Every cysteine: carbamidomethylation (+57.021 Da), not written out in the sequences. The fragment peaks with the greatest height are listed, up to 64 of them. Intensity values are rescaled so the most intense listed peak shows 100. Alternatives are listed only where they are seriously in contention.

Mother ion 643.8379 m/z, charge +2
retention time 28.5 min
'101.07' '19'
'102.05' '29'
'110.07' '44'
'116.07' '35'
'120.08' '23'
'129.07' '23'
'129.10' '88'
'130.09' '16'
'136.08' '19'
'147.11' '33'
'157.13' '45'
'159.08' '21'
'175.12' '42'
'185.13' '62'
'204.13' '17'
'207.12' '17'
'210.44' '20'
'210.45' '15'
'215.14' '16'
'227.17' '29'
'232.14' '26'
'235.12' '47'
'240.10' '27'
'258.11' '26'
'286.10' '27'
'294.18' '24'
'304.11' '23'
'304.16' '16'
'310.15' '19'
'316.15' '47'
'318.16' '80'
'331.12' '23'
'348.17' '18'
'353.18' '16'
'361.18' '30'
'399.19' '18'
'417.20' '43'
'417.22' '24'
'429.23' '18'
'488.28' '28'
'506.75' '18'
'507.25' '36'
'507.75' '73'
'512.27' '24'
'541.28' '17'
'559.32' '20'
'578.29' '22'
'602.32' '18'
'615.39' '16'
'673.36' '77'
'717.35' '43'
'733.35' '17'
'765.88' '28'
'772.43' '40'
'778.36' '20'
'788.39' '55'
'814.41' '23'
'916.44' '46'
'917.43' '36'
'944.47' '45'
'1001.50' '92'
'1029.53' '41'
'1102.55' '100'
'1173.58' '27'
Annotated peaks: y1 at 175.12 | y2 at 304.16 | y4 at 488.28 | y5 at 559.32 | y6 at 673.36 | y7 at 772.43 | y9 at 944.47 | y10 at 1001.50 | y11 at 1102.55 | y12 at 1173.58 | b2 at 185.13 | y12-H2O 2+ at 578.29 | a2 at 157.13 | internal TGGD at 331.12 | Imm-E at 102.05
First choice: IATGGDVNAAIER - firm, 99%
Chemical formula: C53H91N17O20
Calculated mass: 1285.6626 Da
Precursor mass error: -1.1 ppm
Intensity explained: 31%
Bonds covered: 10 of 12
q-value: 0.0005
Protein match: Ubiquilin (LOC116300096, A0A6P8IDY6)
Protein positions: 571-583
Neutral mass: 1285.661 Da
Termini: one end was not made by the enzyme

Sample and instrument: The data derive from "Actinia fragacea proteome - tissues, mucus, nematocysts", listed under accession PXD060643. The sample was taken from Actinia fragacea. Sample conditions: extract: SDT buffer protein extract, trypsin digest. The sample was digested using trypsin. Run on Q Exactive HF.